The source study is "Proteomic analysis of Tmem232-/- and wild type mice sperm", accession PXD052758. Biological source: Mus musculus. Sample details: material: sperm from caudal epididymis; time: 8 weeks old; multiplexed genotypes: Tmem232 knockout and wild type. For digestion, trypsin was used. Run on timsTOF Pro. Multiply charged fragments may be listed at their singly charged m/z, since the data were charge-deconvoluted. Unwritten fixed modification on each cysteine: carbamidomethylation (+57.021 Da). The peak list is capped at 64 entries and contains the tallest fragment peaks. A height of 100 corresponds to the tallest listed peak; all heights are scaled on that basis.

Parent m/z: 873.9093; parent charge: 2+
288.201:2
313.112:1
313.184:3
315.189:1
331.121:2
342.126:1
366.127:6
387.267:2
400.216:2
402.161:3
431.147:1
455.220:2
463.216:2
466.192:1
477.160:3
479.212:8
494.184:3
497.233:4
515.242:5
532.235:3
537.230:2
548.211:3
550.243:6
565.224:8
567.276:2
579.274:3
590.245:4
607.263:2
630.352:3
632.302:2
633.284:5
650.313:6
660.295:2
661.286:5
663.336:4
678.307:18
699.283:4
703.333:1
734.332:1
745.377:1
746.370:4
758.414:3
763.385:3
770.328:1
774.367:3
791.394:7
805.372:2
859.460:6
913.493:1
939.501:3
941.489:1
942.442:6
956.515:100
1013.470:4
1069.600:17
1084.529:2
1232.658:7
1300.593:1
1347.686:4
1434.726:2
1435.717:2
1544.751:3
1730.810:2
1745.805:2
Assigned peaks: 942.442 -> y_8 | 1013.470 -> y_9 | 1084.529 -> y_10 | 1300.593 -> y_12 | 734.332 -> b_7 | 805.372 -> b_8 | 463.216 -> y_8-NH3++
Possible peptides:
1. FGIESEAAPEDIEDPK	90%
Precursor mass error: +2.6 ppm | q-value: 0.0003 | Protein's organism: Mus musculus | Precursor neutral mass: 1745.804 Da | Residues the ladder does not order: F1-E4, S5-E6, P9-K16